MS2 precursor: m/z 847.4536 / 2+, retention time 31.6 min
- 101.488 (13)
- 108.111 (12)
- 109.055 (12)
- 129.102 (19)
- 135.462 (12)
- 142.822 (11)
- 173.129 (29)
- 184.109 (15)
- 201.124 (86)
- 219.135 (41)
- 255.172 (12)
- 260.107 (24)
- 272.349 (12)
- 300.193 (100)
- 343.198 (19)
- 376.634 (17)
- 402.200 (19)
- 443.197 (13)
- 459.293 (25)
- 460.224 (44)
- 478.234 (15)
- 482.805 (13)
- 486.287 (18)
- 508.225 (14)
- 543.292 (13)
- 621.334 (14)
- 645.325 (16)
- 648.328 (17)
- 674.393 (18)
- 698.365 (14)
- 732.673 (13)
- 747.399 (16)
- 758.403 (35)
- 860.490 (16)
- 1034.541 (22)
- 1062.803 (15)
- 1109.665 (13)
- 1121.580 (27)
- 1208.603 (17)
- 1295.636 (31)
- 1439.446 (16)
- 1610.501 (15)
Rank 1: SLVVSSSSSVSGGTPSKK, probability 99%
Elemental formula: C70H124N20O28 | Calculated monoisotopic mass: 1692.8894 Da | Mass error: +1.9 ppm | Intensity explained: 48% | Bonds covered: 10 of 17 | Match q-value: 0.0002 | Order not shown by the fragments: S1-L2, V10-S11, G12-T14, P15-K18
Ions assigned:
129.102: y1-H2O
173.129: a2
201.124: b2
300.193: b3
459.293: y4
486.287: b5
648.328: y14(2+)
674.393: y7
747.399: b8
860.490: y9
1034.541: y11
1121.580: y12
1208.603: y13
1295.636: y14

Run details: Sample origin: Marchantia polymorpha. The study sets up miniTurbo-based proximity biotin labelling in the liverwort Marchantia polymorpha, using the plasma membrane SNARE proteins MpSYP12A and MpSYP13B as baits. Streptavidin pulldowns are compared with a Myc co-immunoprecipitation approach to identify candidate interactors of each SNARE. The protein sample was treated with trypsin for digestion. Precursors were fragmented using HCD; instrument: Q Exactive.